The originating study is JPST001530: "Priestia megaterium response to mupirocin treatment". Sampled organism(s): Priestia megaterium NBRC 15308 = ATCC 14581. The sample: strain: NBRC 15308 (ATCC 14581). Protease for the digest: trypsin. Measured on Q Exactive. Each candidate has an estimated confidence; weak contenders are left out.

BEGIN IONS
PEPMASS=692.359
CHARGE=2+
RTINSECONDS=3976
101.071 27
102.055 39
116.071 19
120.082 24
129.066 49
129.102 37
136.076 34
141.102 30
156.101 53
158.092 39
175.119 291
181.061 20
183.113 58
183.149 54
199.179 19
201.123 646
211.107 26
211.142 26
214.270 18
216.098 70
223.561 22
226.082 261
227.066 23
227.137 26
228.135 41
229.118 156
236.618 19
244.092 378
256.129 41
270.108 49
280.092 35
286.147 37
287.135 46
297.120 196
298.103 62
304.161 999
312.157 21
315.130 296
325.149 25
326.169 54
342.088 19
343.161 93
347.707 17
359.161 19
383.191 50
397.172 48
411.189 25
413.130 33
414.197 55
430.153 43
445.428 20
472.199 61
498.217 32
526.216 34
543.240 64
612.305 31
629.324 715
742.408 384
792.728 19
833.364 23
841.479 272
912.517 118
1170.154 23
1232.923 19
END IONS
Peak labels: 304.161 = y2; 629.324 = y5; 201.123 = a2; 742.408 = y6; 244.092 = internal-NE; 315.130 = internal-NEA; 175.119 = y1; 841.479 = y7; 226.082 = internal-NE-H2O; 297.120 = internal-NEA-H2O; 229.118 = b2; 912.517 = y8; 343.161 = b3; 216.098 = internal-NE-CO; 543.240 = b5; 472.199 = b4; 414.197 = internal-NEAV; 326.169 = internal-PID; 183.149 = internal-IP-CO; 287.135 = y2-NH3; 228.135 = internal-IN; 102.055 = imm E; 158.092 = y1-NH3; 286.147 = y2-H2O; 526.216 = b5-NH3; 211.107 = b2-H2O; 211.142 = internal-IP; 325.149 = b3-H2O
Putative IDs:
- DINEAVIPIDER	99%
PTMs: none | Calculated mass: 1382.7042 Da | Share of listed intensity explained: 83% | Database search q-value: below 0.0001 | Protein match: D-alanine aminotransferase (dat, A0A0B6AVJ8) | Location: 12-23 | Organism: Priestia megaterium | Observed mass: 1382.703 Da | Order not fixed by the main ion series: D1-I2, P8-D10